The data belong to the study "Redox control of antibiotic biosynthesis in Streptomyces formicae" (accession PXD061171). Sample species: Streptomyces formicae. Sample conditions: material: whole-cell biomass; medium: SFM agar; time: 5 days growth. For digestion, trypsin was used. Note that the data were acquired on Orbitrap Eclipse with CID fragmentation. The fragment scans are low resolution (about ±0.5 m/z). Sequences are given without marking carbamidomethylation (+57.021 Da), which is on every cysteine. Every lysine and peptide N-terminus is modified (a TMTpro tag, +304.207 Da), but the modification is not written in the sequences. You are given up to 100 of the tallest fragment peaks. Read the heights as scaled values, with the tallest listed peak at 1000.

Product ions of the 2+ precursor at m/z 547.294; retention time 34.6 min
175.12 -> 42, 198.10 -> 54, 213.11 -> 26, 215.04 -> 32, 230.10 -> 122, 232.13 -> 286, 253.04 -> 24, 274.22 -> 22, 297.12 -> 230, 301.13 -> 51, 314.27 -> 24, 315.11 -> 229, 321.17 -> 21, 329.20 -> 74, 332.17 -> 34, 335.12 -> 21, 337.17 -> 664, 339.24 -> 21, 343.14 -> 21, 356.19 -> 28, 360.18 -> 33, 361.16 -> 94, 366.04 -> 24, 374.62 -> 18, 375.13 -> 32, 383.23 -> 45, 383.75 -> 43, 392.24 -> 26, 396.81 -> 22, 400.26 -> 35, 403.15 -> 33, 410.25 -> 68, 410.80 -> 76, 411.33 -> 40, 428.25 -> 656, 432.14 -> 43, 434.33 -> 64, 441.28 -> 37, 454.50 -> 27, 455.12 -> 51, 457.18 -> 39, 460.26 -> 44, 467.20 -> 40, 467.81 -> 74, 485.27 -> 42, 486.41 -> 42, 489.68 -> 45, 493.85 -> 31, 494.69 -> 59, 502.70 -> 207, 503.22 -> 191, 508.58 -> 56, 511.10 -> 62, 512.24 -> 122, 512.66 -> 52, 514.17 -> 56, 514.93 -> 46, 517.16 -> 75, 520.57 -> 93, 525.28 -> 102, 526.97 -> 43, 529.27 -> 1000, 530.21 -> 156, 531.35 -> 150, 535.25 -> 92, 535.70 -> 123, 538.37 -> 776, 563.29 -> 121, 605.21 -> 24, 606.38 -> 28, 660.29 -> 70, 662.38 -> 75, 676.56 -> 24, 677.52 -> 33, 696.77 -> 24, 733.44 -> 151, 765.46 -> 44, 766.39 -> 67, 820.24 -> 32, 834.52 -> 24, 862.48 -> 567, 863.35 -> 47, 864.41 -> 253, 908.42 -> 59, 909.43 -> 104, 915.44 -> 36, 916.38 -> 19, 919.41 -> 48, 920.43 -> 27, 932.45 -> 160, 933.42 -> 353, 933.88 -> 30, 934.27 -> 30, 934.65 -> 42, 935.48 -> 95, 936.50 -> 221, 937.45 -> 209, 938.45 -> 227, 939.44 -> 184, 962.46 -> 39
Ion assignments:
- 175.12: y1 +R
- 232.13: y2 +G
- 361.16: y3 +E
- 531.35: y5 +VA
- 660.29: y6 +E
- 434.33: b1 +E
- 563.29: b2 +E
- 662.38: b3 +V
- 733.44: b4 +A
- 862.48: b5 +E
- 919.41: b6 +G
- 535.25: a2
- 538.37: precursor-H2O 2+
- 863.35: b5 M+1
- 920.43: b6 M+1
Candidates, best first: {"EEVAEGR": "very high, 99%"}
Modified residues: only the fixed ones
Protein's organism: Streptomyces formicae
Neutral mass: 1092.573 Da